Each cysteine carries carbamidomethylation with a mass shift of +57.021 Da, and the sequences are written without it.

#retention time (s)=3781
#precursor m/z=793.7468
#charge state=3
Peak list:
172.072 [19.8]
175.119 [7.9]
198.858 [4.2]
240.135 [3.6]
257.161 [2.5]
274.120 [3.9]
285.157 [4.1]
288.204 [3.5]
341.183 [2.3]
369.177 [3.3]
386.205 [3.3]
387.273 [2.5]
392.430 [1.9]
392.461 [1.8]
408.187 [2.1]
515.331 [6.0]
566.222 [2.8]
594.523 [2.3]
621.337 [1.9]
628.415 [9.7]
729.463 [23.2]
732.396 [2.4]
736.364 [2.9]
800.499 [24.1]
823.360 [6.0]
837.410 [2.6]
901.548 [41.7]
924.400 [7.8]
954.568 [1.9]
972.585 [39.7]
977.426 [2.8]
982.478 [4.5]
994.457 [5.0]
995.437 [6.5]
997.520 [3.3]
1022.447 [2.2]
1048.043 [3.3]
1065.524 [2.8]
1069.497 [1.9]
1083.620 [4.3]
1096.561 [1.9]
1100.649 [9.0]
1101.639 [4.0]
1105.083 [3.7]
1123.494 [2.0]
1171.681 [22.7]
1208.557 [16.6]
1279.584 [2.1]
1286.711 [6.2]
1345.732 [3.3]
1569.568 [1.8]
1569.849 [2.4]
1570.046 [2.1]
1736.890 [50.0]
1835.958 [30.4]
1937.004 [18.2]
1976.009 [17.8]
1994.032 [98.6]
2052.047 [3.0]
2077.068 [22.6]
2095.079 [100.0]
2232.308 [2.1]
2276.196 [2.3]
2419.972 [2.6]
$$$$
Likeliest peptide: unassigned
Observed mass: 2378.219 Da

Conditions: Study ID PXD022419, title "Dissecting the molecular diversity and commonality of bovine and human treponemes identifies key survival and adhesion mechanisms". Digestion was done with trypsin. Instrument of acquisition: Q Exactive.